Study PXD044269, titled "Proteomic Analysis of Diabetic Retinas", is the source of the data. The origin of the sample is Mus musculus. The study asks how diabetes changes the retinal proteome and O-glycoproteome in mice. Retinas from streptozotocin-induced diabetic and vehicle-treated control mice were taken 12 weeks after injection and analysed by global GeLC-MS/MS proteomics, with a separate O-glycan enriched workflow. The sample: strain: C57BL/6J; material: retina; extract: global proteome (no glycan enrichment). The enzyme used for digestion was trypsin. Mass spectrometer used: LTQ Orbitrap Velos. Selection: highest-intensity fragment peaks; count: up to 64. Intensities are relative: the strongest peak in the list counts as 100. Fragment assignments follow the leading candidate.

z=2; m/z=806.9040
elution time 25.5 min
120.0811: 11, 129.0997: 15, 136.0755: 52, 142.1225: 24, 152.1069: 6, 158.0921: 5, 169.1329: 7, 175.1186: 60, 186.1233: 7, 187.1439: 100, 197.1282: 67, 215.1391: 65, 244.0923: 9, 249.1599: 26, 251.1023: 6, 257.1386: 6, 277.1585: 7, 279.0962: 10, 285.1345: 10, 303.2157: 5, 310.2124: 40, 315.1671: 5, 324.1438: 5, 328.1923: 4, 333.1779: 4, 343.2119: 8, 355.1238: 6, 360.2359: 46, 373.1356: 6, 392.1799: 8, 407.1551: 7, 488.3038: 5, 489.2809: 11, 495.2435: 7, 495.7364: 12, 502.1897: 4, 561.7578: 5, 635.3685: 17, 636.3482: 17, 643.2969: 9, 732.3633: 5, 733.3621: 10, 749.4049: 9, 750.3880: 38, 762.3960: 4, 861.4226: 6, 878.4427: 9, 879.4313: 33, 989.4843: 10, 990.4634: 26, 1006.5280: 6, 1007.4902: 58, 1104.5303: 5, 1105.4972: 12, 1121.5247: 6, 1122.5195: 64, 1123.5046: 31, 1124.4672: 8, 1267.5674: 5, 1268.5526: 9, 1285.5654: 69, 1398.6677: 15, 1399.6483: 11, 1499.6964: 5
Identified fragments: imm F at 120.08, imm Y at 136.08, y1-NH3 at 158.09, y1 at 175.12, int GK at 186.12, a2 at 187.14, b2-H2O at 197.13, b2 at 215.14, int DQ at 244.09, int YD-CO at 251.10, int YD at 279.10, y2 at 303.22, b3-H2O at 310.21, int Q[Deamidated]GK at 315.17, y3-NH3 at 343.21, int DQE-H2O at 355.12, y3 at 360.24, int DQE at 373.14, int IYD at 392.18, int YDQ at 407.16, y4 at 489.28, y8-H2O²⁺ at 495.24, y8-NH3²⁺ at 495.74, y9²⁺ at 561.76, y5 at 636.35, y10²⁺ at 643.30, y6-NH3 at 733.36, y6 at 750.39, y7-H2O at 861.42, y7 at 879.43, y8-H2O at 989.48, y8-NH3 at 990.46, y8 at 1007.49, y9-NH3 at 1105.50, y9 at 1122.52, y10-H2O at 1267.57, y10-NH3 at 1268.55, y10 at 1285.57, y11 at 1398.67, y12 at 1499.70
Candidates:
#1 ITIYDQENFQ[Deamidated]GKR (prob. 90%)
#2 ITIYDQEN[Deamidated]FQGKR (prob. 5%)
The site of the modification is ambiguous.
PTMs: deamidation on Q10; Monoisotopic mass: 1611.7893 Da; Error: +2.6 ppm; Intensity explained: 80%; Backbone bonds with an ion: 12 of 12; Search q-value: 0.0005; Protein's organism: Mus musculus